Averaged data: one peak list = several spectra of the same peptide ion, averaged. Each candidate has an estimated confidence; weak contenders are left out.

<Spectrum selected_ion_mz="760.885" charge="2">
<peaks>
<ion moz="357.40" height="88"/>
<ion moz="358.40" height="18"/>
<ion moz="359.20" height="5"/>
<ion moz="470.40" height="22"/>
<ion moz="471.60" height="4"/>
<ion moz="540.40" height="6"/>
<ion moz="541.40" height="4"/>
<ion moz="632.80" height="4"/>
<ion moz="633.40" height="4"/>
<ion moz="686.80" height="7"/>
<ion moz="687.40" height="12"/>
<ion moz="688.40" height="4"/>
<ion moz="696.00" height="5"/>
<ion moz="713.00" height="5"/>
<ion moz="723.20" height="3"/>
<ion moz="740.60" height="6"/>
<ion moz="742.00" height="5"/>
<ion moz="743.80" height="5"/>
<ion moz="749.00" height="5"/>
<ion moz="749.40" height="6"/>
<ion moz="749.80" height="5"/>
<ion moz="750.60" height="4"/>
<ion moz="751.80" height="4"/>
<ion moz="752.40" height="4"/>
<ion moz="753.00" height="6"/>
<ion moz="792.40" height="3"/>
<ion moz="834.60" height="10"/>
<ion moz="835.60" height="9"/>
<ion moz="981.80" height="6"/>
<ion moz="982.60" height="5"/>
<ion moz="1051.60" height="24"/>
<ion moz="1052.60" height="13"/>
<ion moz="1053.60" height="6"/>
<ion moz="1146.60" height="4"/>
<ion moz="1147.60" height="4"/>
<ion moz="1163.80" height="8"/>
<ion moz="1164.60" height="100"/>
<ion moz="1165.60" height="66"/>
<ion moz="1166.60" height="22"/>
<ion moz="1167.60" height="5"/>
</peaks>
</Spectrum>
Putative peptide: Q[-17.0265]AEDLFSNYIPLK (fairly high)
PTMs: cyclisation to pyroglutamate on Q1 | Formula: C71H105N15O22 | Theoretical neutral mass: 1519.7559 Da | Bond coverage: 5 of 12
Identified fragments: 1164.60 -> b10, 357.40 -> y3, 1165.60 -> b10 13C, 1051.60 -> b9, 470.40 -> y4, 358.40 -> y3 13C, 1052.60 -> b9 13C, 687.40 -> b6, 834.60 -> y7, 981.80 -> y8, 540.40 -> b5, 688.40 -> b6 13C, 633.40 -> y5, 1147.60 -> b10-NH3, 1146.60 -> b10-H2O

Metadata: The sample was obtained from Danio rerio. The fragmentation method was CID. Expect fragment mass errors of up to 0.5 m/z.